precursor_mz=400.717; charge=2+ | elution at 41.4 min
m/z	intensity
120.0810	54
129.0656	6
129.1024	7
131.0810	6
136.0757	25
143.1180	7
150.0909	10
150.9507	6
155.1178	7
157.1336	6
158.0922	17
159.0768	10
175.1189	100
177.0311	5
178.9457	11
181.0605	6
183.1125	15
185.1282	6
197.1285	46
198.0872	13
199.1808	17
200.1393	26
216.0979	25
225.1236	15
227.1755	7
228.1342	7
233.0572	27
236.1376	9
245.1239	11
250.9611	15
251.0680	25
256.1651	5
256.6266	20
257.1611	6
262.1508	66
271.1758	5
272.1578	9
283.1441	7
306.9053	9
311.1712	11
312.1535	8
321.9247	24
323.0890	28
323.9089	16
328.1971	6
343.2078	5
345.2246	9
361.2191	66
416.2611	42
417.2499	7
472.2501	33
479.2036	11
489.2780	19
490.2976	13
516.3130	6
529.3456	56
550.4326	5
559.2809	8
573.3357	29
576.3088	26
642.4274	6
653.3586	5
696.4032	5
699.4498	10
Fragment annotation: y1 +R (175.1189); y2 +S (262.1508); y3 +V (361.2191); y4 +Q (489.2780); y5 +S (576.3088); b2 +[Gln->pyro-Glu]-QL (225.1236); b3 +S (312.1535); y1-NH3 (158.0922); y2-NH3 (245.1239); y3-H2O (343.2078); y4-NH3 (472.2501); y4-H2O++ (236.1376); y5-NH3 (559.2809); a2 (197.1285)
ID: [Gln->pyro-Glu]-QLSQVSR
Assignment confidence: 98%
PTMs: cyclisation to pyroglutamate on the N-terminus
Elemental formula: C33H57N11O12
Monoisotopic mass: 799.4188 Da
Explained intensity: 38%
Source protein: RRM domain-containing protein (PTSG_00905, F2TXU0)
Protein positions: 210-216
Measured neutral mass: 799.419 Da
Residues whose order the peaks leave open: Q1-L2

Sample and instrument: Protease used: trypsin.